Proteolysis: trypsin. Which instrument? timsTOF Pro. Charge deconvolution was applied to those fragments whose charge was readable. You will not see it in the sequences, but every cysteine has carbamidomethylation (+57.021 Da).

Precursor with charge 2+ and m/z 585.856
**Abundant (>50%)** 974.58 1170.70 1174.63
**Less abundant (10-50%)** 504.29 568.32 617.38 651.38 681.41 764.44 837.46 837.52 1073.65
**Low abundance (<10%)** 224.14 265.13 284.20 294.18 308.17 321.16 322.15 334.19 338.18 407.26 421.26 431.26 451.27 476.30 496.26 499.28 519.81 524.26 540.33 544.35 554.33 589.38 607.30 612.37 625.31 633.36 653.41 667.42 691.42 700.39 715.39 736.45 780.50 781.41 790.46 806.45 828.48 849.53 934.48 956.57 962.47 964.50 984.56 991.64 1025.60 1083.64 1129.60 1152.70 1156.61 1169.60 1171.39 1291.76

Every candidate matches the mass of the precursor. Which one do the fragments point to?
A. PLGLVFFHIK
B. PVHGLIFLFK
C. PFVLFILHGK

Answer B: PVHGLIFLFK. Number of matched b and y ions: 2 for A, 12 for B and 1 for C.

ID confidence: confident
Matched peaks:
294.18	y_2 +FK
407.26	y_3 +L
554.33	y_4 +F
667.42	y_5 +I
780.50	y_6 +L
837.52	y_7 +G
974.58	y_8 +H
1073.65	y_9 +V
334.19	b_3 +PVH
504.29	b_5 +GL
617.38	b_6 +I
764.44	b_7 +F
476.30	a_5
589.38	a_6
736.45	a_7
1170.70	p
284.20	internal GLI
308.17	internal HGL
421.26	internal HGLI
431.26	internal GLIF